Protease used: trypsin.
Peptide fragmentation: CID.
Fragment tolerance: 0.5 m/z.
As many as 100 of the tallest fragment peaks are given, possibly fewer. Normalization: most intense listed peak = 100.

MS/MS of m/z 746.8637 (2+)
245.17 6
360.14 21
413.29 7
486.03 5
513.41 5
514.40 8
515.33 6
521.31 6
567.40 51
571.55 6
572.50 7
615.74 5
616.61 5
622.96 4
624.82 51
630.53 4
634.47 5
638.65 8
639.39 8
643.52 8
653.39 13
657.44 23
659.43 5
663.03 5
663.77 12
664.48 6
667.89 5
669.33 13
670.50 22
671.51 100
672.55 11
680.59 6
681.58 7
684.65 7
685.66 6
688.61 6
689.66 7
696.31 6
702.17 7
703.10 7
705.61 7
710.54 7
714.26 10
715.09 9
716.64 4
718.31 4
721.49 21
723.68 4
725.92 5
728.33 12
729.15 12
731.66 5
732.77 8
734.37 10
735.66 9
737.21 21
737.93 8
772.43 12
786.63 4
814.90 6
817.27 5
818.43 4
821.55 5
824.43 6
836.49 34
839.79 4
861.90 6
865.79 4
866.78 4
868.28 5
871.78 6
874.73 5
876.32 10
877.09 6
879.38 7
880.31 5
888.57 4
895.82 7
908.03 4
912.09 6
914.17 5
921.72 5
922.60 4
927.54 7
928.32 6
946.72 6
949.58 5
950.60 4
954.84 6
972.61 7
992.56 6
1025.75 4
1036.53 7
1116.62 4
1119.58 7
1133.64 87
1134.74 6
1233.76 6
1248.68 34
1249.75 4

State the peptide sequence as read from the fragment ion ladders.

Precursor record: m/z 746.8637 | charge 2+ | neutral mass 1491.713 Da.

Reading from the C-terminal end, the y series starts at water plus a proton (19.018):
y(n) 521.31: +502.29 = a gap, left open
y(n) 634.47: +113.16 = L/I
y(n) 721.49: +87.02 = S
y(n) 836.49: +115.00 = D
y(n) 949.58: +113.09 = L/I
y(n) 1036.53: +86.95 = S
y(n) 1133.64: +97.11 = P
y(n) 1248.68: +115.04 = D
What remains between the final y ion and the whole peptide (MH+)? 244.04 = perhaps D + E, or F + P, or L/I + M, or M(+15.99) + P (order unknown)

Starting from a proton (1.007), the b series reads from the N-terminus:
b2 245.17: +244.16 = perhaps D + E, or F + P, or L/I + M, or M(+15.99) + P (order unknown)
b3 360.14: +114.97 = D
b(n) 657.44: +297.30 = perhaps C(+57.02) + H (order unknown)
b(n) 772.43: +114.99 = D
b(n) 972.61: +200.18 = perhaps A + E, or L/I + S, or T + V (order unknown)
b(n) 1119.58: +146.97 = maybe F, or M(+15.99)
b(n) 1233.76: +114.18 = N
Last b ion to whole peptide (MH+, less water): 240.95 = perhaps K/Q + L/I (order unknown)

Reading, N- to C-terminus: <gap 244.16>DPSLDSL<gap 146.97>N<gap 240.95> (unresolved stretches are given as masses). I and L are not distinguished.

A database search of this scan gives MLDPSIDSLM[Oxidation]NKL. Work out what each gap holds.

Gap 244.16 -> ML (244.125)
Gap 146.97 -> M[Oxidation] (147.035)
Gap 240.95 -> KL (241.179)
Peptide mass: 1491.731 Da (calculated).

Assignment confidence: 99%
Explained peaks: 245.17 -> b2; 360.14 -> b3; 521.31 -> y4; 567.40 -> y10 2+; 624.82 -> y11 2+; 634.47 -> y5; 639.39 -> b6-H2O; 657.44 -> b6; 721.49 -> y6; 737.93 -> precursor-H2O 2+; 772.43 -> b7; 836.49 -> y7; 949.58 -> y8; 972.61 -> b9; 1036.53 -> y9; 1116.62 -> y10-NH3; 1119.58 -> b10; 1133.64 -> y10; 1134.74 -> y10 iso1; 1233.76 -> b11; 1248.68 -> y11; 1249.75 -> y11 iso1